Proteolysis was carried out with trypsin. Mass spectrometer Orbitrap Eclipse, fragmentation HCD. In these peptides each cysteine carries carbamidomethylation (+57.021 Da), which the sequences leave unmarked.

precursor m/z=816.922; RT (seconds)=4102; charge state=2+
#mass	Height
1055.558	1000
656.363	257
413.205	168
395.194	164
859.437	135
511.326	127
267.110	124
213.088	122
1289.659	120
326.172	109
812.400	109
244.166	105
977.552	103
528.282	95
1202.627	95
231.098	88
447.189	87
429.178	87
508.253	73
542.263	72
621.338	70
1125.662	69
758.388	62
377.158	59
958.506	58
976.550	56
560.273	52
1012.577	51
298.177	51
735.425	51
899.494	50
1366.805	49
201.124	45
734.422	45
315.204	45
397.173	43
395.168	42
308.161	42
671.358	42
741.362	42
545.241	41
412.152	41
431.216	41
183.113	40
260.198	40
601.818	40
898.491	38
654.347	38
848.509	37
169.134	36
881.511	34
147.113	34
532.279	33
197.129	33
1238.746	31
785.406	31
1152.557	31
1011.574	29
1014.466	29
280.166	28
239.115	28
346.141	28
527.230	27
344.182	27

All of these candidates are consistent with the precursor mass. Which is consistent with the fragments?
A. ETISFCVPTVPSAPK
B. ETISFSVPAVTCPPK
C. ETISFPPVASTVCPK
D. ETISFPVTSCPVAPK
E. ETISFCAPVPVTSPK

The answer is D.

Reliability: 99%
Peaks accounted for: 147.113 -> y1+, 169.134 -> int PV-CO, 183.113 -> int IS-H2O, 197.129 -> int PV, 201.124 -> int IS, 213.088 -> b2-H2O+, 231.098 -> b2+, 244.166 -> y2+, 298.177 -> y3-NH3+, 315.204 -> y3+, 326.172 -> b3-H2O+, 344.182 -> b3+, 413.205 -> b4-H2O+, 431.216 -> b4+, 511.326 -> y5+, 528.282 -> y10++, 545.241 -> int PVTSC, 560.273 -> b5-H2O+, 601.818 -> y11++, 671.358 -> y6+, 741.362 -> y7-NH3+, 758.388 -> y7+, 859.437 -> y8+, 958.506 -> y9+, 1055.558 -> y10+, 1202.627 -> y11+, 1289.659 -> y12+
Probably mixed in: HEQILILEPPSDLK (2+, m/z 816.46): 260.198 -> y2+, 267.110 -> b2+, 395.168 -> b3+, 508.253 -> b4+, 621.338 -> b5+, 656.363 -> y6+, 734.422 -> b6+, 785.406 -> y7+, 898.491 -> y8+, 976.550 -> b8+, 1011.574 -> y9+